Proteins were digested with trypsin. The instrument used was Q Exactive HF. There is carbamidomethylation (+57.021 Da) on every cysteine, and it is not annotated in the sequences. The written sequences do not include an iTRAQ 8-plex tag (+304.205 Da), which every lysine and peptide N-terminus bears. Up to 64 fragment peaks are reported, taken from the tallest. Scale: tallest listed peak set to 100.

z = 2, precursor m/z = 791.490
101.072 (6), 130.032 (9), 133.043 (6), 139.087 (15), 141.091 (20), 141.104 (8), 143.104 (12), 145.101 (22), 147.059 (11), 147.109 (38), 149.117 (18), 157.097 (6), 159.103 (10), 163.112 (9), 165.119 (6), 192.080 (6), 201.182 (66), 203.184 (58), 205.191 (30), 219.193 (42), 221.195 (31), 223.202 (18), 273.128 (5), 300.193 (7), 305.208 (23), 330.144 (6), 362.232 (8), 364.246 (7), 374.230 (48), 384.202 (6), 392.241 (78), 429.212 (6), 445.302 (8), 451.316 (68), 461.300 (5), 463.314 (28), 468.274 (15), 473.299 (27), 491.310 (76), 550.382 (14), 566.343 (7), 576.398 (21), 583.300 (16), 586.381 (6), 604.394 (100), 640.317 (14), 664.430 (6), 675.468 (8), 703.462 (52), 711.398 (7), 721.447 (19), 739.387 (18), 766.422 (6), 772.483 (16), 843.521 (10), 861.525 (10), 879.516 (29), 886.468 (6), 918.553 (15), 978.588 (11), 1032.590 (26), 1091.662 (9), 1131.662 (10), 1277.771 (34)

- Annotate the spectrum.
  - y1, 451.316
- y2, 550.382
- y3, 664.430
- y4, 721.447
- y6, 879.516
- y7, 978.588
- y8, 1091.662
- b1, 392.241
- b2, 491.310
- b3, 604.394
- b4, 703.462
- b6, 861.525
- b7, 918.553
- b8, 1032.590
- b9, 1131.662
- b2-H2O, 473.299
- b3-H2O, 586.381
- b5-H2O, 772.483
- b6-H2O, 843.521
- a1, 364.246
- a2, 463.314
- a3, 576.398
- a4, 675.468

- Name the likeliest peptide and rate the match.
  SVLVSAGNVK
Confidence: 99%

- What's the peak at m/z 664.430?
  m/z 664.430, ion y3, the last 3 residues (NVK), charge 1+.

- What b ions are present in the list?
  b1, b2, b3, b4, b6, b7, b8 and b9.